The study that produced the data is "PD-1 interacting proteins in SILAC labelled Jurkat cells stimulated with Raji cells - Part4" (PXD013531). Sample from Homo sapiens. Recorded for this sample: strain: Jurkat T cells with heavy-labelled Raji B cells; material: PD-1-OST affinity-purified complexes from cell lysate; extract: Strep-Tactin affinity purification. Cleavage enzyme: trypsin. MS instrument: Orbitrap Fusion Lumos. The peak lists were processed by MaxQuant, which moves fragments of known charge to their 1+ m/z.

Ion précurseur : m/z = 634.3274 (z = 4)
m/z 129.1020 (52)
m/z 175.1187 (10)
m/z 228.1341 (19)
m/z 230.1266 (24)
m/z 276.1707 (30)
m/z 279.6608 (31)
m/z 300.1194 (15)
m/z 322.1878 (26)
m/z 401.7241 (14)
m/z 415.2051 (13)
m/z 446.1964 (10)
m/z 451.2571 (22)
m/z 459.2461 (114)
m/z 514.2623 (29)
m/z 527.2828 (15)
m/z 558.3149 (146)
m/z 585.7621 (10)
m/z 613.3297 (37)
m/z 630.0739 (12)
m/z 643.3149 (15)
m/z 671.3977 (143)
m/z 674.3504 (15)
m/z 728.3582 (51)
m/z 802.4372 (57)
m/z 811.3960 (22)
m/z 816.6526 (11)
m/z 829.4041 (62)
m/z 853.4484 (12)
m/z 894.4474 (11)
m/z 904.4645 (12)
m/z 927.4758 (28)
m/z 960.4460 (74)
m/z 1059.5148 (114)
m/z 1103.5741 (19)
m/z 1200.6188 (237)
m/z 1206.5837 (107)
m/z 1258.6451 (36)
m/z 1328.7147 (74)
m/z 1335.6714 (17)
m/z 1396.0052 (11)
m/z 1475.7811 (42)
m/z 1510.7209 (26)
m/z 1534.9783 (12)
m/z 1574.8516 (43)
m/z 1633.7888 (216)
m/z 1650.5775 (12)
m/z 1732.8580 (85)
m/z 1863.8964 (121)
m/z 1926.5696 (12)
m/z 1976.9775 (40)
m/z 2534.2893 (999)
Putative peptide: REDIVDTMVFKPSDVMLVHFR (99%)
Chemical formula: C113H180N30O32S2; Calculated monoisotopic mass: 2533.2821 Da; Intensity explained: 91%; From protein: Ataxin-2-like protein (ATXN2L, Q8WWM7); Residues: 176-196; Protein's organism: Homo sapiens; Precursor neutral mass: 2533.280 Da; Order not shown by the fragments: R1-I4, S13-D14
Peak labels: 175.12 -> y1, 322.19 -> y2, 459.25 -> y3, 230.13 -> y3^2, 558.31 -> y4, 279.66 -> y4^2, 671.40 -> y5, 802.44 -> y6, 401.72 -> y6^2, 451.26 -> y7^2, 1103.57 -> y9, 1200.62 -> y10, 1328.71 -> y11, 1475.78 -> y12, 1574.85 -> y13, 853.45 -> y14^2, 674.35 -> y17^3, 514.26 -> b4, 613.33 -> b5, 728.36 -> b6, 829.40 -> b7, 415.21 -> b7^2, 960.45 -> b8, 1059.51 -> b9, 1206.58 -> b10, 1633.79 -> b14, 1732.86 -> b15, 1863.90 -> b16, 1976.98 -> b17, 811.40 -> b7-18, 630.07 -> p-17^4, 2534.29 -> p, 276.17 -> internal FK, 300.12 -> internal PSD, 643.31 -> internal PSDVML